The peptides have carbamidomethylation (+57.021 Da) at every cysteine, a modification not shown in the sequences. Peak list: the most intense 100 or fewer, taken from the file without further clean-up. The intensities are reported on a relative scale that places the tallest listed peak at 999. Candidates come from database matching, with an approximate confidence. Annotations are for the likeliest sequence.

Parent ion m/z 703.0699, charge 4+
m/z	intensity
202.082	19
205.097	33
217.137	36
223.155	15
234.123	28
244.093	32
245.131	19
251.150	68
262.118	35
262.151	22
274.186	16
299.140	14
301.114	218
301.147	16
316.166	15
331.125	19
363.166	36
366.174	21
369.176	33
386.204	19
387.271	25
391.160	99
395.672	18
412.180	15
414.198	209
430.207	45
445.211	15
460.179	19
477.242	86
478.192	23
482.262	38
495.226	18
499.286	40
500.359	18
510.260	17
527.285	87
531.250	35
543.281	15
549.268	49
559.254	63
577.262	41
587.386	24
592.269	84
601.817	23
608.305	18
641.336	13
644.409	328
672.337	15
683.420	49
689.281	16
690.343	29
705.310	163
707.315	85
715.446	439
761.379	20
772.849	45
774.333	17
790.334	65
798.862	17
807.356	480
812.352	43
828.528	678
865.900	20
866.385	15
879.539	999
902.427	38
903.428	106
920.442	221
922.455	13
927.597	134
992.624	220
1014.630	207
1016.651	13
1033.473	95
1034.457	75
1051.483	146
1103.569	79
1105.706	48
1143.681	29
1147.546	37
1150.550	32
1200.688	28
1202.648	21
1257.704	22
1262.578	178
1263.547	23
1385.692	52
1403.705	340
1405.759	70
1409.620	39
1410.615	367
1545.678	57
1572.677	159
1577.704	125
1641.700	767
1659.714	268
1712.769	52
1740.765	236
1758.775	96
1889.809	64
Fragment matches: y2 +SR (262.151) | y4 +NT (477.242) | y5 +D (592.269) | y7 +TN (807.356) | y8 +L (920.442) | y9 +M (1051.483) | y10 +V (1150.550) | y13(2+) +M[+15.9949]YS (774.333) | b2 +LH (251.150) | b3 +D (366.174) | b4 +E (495.226) | b5 +L (608.305) | b8 +TGH (903.428) | b9 +M (1034.457) | b10 +L (1147.546) | b11 +D (1262.578) | b12 +M[+15.9949] (1409.620) | b12(2+) (705.310) | b13 +Y (1572.677) | b14 +S (1659.714) | b15 +V (1758.775) | b16 +M (1889.809) | y6-17 (689.281) | y7-17 (790.334) | y7-17(2+) (395.672) | y8-18 (902.427) | y9-18 (1033.473) | b14-18 (1641.700) | b15-18 (1740.765) | a2 (223.155) | int. TND (331.125)
Leading candidate: LHDELTGHMLDM[+15.9949]YSVMLTNDNTSR
Match probability: 0.95
Mods: oxidation on M12
Calculated monoisotopic mass: 2808.2517 Da
Precursor error: -0.4 ppm
Bonds covered: 17 of 23
Observed mass: 2808.250 Da

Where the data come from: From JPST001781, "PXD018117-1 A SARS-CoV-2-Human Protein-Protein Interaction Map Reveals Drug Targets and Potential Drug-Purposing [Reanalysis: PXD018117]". The proteins underwent trypsin digestion. Tandem mass spectra were obtained on Q Exactive Plus.